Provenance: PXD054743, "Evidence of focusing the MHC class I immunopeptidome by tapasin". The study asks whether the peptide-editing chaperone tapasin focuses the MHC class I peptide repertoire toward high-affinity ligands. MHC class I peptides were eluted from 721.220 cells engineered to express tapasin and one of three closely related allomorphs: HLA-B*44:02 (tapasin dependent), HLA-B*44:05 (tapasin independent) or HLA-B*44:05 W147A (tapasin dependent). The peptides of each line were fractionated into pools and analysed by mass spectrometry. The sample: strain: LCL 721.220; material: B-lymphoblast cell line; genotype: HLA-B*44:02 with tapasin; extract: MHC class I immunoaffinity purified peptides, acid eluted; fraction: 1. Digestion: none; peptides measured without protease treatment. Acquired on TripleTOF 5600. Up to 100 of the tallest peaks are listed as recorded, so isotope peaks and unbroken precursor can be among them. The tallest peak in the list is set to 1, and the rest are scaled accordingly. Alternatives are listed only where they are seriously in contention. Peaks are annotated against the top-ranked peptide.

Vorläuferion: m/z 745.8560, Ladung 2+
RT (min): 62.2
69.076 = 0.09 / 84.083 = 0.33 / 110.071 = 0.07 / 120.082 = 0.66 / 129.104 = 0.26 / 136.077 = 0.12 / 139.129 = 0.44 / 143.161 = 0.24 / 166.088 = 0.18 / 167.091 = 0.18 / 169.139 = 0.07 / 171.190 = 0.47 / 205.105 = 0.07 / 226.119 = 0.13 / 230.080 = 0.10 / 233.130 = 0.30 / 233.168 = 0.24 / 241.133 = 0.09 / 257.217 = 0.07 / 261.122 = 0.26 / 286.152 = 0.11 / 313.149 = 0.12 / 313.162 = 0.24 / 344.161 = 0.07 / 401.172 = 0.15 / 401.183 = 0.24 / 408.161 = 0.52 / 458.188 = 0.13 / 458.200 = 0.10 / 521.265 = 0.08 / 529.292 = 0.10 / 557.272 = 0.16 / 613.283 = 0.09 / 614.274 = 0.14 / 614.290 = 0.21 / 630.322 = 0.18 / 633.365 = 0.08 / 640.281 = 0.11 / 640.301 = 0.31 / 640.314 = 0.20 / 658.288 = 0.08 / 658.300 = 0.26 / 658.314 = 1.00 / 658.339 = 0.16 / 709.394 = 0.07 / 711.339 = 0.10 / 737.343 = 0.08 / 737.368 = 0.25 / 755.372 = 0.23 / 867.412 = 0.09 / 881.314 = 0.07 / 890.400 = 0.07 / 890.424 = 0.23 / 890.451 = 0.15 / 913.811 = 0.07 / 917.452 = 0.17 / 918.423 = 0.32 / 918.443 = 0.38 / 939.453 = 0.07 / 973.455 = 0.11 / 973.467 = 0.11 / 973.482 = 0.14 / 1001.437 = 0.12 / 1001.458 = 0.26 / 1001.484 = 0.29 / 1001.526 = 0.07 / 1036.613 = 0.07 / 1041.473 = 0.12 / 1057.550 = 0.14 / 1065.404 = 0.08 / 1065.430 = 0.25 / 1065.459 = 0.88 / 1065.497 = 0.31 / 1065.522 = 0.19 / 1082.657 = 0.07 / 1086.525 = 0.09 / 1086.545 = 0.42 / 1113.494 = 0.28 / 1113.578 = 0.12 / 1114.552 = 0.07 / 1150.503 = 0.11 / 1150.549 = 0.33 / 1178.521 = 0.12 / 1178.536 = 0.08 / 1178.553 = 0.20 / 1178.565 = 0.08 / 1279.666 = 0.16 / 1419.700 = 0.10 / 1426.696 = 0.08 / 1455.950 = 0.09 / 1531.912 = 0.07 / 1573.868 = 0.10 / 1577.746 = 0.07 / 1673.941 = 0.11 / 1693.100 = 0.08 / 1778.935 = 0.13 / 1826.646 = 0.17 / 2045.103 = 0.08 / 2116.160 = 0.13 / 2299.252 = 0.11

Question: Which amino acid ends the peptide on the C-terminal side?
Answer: Residue: phenylalanine (F).

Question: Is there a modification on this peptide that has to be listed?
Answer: Yes, modified as follows: oxidation on M9.

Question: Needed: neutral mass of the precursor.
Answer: M = (m/z − 1.00728) × 2 = 1489.697 Da.

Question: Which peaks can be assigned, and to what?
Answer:
F immonium: 120.082
Y immonium: 136.077
y1: 166.088
b2: 286.152
y2: 313.149
b3: 401.183
int. PYM[Oxidation]: 408.161
b4: 458.200
b5: 557.272
a6: 630.322
b6-18: 640.301
b6: 658.314
prec-17^2: 737.343
b7-18: 737.368
b7: 755.372
b8: 918.423
b9: 1065.459
b10-64: 1114.552
b10: 1178.553

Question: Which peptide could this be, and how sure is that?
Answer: REDGVTPYM[Oxidation]IFF (prob. 0.99)

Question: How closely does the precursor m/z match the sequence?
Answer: The error is +4.2 ppm relative to the theoretical m/z of 745.8529.

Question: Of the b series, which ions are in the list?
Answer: b2, b3, b4, b5, b6, b7, b8, b9 and b10.